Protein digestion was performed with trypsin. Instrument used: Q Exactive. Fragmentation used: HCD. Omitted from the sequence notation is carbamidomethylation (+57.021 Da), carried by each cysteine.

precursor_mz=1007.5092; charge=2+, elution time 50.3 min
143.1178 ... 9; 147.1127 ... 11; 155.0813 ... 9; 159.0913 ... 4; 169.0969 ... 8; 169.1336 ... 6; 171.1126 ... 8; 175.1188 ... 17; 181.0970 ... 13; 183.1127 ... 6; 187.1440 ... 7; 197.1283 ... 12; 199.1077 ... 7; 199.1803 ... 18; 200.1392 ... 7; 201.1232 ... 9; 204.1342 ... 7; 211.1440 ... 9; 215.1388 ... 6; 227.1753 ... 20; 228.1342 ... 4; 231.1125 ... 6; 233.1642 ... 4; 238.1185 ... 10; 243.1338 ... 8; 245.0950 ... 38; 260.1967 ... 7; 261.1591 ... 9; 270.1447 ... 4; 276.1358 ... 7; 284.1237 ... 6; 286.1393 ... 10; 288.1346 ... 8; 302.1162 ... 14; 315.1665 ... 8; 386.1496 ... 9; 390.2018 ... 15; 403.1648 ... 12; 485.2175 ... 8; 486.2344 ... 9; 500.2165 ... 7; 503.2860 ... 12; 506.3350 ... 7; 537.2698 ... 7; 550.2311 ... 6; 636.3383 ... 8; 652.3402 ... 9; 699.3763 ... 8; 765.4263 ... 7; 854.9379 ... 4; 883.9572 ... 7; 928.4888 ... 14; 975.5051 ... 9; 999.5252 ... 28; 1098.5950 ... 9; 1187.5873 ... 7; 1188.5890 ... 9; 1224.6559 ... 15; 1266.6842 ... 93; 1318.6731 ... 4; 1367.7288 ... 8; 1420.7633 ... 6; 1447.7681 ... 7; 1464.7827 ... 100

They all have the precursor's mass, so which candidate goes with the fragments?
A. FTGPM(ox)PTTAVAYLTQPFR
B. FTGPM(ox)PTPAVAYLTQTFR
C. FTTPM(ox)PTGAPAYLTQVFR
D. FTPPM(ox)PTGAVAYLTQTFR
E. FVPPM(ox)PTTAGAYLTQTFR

Select B (FTGPM(ox)PTPAVAYLTQTFR).

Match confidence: 0.99
Annotation:
ion	m/z
y1	175.1188
y5	652.3402
y6	765.4263
y7	928.4888
y8	999.5252
y9	1098.5950
y11	1266.6842
y12	1367.7288
y13	1464.7827
y15^2+	854.9379
b5	550.2311
y13-17	1447.7681
b2-18	231.1125
b3-18	288.1346
b5-64	486.2344
precursor-64^2+	975.5051
internal-AV-28	143.1178
internal-GP	155.0813
internal-PA	169.0969
internal-AV	171.1126
internal-PT-18	181.0970
internal-LT-28	187.1440
internal-LT-18	197.1283
internal-PT	199.1077
internal-LT	215.1388
internal-PM(ox)	245.0950
internal-TPA	270.1447
internal-GPM(ox)	302.1162
internal-TGPM(ox)	403.1648